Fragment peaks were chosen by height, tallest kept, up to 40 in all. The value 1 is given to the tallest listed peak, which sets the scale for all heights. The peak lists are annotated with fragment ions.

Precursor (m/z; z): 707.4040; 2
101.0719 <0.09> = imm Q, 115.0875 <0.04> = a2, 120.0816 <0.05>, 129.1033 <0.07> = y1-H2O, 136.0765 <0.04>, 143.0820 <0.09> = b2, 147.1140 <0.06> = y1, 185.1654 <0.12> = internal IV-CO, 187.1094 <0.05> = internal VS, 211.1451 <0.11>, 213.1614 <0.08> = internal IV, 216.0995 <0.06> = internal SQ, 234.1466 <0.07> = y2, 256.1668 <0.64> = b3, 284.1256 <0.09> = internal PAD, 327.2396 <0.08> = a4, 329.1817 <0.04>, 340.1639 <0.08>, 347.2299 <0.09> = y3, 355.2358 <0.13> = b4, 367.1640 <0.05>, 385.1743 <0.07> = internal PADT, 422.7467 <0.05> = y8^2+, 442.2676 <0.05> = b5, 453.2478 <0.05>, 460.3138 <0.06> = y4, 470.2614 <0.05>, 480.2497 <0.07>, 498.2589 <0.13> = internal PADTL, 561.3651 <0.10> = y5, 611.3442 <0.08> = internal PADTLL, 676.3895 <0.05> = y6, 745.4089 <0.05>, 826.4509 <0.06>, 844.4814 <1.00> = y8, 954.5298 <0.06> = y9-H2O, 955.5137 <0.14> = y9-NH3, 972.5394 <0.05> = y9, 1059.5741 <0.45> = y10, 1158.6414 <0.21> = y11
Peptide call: AAIVSQPADTLLSK
Reliability: 99%
Also possible: none close
Monoisotopic mass: 1412.7875 Da; Share of listed intensity explained: 87%; Protein's organism: Saccharomyces cerevisiae; Measured neutral mass: 1412.793 Da; Termini: one end was not made by the enzyme; Residues the ladder does not order: P7-A8

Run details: The biological source of the sample is Saccharomyces cerevisiae. Experimental condition: material: mitochondria; genotype: fmp40 deletion; method: Orbitrap Exploris 480, DDA positive mode. Digestion of the proteins employed trypsin. Fragmentation | HCD.